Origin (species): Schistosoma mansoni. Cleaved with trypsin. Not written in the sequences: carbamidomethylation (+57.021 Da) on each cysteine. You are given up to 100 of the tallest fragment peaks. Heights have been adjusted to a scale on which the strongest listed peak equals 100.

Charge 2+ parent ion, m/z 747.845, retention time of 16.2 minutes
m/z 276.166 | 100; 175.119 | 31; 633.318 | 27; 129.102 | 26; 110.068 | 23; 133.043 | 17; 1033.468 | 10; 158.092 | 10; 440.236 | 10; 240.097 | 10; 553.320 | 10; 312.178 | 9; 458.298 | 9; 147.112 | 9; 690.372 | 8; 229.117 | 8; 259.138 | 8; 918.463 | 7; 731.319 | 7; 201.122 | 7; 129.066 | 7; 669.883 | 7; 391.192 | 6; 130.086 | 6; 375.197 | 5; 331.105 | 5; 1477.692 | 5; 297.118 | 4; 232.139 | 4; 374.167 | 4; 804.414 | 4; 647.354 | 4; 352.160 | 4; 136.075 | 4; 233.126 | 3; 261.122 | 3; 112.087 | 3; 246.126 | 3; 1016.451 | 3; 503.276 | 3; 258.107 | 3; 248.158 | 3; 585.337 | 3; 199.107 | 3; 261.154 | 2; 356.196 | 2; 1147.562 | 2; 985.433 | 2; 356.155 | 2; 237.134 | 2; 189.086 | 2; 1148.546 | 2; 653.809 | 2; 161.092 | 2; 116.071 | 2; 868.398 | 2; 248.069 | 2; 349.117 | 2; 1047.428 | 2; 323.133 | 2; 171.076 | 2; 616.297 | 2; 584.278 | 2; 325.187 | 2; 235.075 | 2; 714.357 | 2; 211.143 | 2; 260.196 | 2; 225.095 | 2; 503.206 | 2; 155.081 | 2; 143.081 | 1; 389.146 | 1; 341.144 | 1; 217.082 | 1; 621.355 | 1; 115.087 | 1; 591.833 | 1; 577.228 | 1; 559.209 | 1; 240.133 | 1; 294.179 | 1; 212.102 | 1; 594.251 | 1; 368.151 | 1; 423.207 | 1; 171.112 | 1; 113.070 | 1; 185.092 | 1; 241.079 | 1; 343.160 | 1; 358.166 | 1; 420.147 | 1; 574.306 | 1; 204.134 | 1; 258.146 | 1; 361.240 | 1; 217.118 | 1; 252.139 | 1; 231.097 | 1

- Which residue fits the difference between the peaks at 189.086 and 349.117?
  Spacing 160.031 -> cysteine (C) with carbamidomethylation, residue mass 160.031.

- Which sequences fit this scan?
  TSCLDNNHLQHR
Confidence in the match: very strong, 99%

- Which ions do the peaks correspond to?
  112.087 [imm(R-NH3)]; 133.043 [imm(C(cam))]; 158.092 [y1-NH3+]; 161.092 [a2+]; 171.076 [b2-H2O+]; 175.119 [y1+]; 189.086 [b2+]; 312.178 [y2+]; 331.105 [b3-H2O+]; 343.160 [LDN internal]; 349.117 [b3+]; 389.146 [CLD internal]; 423.207 [y3-NH3+]; 440.236 [y3+]; 553.320 [y4+]; 577.228 [b5+]; 653.809 [y10++]; 690.372 [y5+]; 804.414 [y6+]; 918.463 [y7+]